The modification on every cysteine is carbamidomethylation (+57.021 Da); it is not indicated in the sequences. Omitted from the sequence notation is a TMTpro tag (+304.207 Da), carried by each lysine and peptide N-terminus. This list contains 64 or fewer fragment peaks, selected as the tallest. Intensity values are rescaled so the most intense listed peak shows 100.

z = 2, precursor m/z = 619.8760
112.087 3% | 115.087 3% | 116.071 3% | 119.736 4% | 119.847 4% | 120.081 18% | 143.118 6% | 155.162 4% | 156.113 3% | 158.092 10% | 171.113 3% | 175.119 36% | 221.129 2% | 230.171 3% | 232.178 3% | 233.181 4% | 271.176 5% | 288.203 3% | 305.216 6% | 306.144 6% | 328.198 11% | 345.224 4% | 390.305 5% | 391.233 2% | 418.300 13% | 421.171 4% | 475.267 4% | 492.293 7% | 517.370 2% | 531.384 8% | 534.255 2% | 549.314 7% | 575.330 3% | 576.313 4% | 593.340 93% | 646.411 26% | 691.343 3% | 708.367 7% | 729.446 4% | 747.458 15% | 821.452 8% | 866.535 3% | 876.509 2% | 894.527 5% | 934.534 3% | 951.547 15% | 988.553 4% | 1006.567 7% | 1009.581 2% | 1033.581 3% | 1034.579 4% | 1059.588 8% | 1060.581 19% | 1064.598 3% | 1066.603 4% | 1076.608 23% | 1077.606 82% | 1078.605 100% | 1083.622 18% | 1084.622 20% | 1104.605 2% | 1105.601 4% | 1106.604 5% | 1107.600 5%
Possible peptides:
1. LIDTFGIR, probability 99%
Error: +1.6 ppm
Explained intensity: 48%
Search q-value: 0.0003
Protein's organism: Homo sapiens
Neutral mass: 1237.737 Da
Order not fixed by the main ion series: none
What each peak is:
- y1, 175.119
- y2, 288.203
- y3, 345.224
- y4, 492.293
- y5, 593.340
- y6, 708.367
- y7, 821.452
- b1, 418.300
- b2, 531.384
- b3, 646.411
- b4, 747.458
- b5, 894.527
- b6, 951.547
- y1-NH3, 158.092
- y2-NH3, 271.176
- y3-NH3, 328.198
- y4-NH3, 475.267
- y5-H2O, 575.330
- y5-NH3, 576.313
- y6-NH3, 691.343
- b4-H2O, 729.446
- b5-H2O, 876.509
- a1, 390.305
- a5, 866.535
- internal GI-CO, 143.118
- internal GI, 171.113
- internal TFG, 306.144
- internal DTFG, 421.171
- imm R-NH3, 112.087
- imm F, 120.081
- whole tag, 305.216

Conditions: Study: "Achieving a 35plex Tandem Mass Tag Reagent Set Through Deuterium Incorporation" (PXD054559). The sample was obtained from Homo sapiens. Recorded for this sample: material: cells. Cleavage enzyme: trypsin. MS2 fragmentation method: HCD.